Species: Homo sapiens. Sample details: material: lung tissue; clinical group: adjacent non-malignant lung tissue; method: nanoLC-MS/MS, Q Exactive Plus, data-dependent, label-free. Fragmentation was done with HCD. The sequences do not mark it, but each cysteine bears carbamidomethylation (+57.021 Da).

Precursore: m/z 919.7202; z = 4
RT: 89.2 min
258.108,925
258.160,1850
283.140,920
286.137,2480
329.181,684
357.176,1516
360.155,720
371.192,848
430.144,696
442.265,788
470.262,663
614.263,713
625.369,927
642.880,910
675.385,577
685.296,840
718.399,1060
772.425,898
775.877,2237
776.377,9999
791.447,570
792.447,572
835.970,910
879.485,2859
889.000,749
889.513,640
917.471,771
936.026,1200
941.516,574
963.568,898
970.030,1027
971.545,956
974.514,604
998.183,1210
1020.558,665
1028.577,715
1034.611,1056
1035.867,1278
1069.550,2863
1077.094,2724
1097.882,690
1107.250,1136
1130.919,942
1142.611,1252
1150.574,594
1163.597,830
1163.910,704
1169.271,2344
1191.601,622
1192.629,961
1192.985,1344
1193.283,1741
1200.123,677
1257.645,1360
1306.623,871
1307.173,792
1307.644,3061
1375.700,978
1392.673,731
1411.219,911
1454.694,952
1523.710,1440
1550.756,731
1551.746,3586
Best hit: VADALTNAVAHVDDMPNALSALSDLHAHKLRVDPV (prob. 90%)
Mods: none
Formula: C159H259N47O51S
Theoretical neutral mass: 3674.8839 Da
Precursor mass error: -8.7 ppm
Cleavages seen: 20 of 34
Protein match: Hemoglobin subunit alpha (HBA1, P69905)
Residues: 63-97
Taxon: Homo sapiens
Neutral mass: 3674.852 Da
Stretches of unproven order: V1-A2, N7-V9, A21-D24, L25-H26, H28-V35
Matched peaks: y30^3 (1069.550), y16^2 (879.485), y20^2 (1077.094), b3 (286.137), y33^3 (1169.271), b4 (357.176), b15 (1523.710), y23^2 (1257.645), y29^3 (1035.867), y21^2 (1142.611), y17^2 (936.026), y31^3 (1107.250), y20^3 (718.399), y9 (1034.611), y25^2 (1375.700), y18^2 (971.545), y32^3 (1130.919), ADA internal (258.108), PNA internal (283.140), y26^2 (1411.219), y11^2 (642.880), y15^2 (835.970), y8 (963.568), ADAL internal (371.192), y24^2 (1307.173), a5 (442.265), y25^3 (917.471), b14 (1392.673), y19^2 (1028.577), a4 (329.181), y22^2 (1200.123), b5 (470.262), y22-NH3^2 (1191.601), y14-H2O^2 (791.447)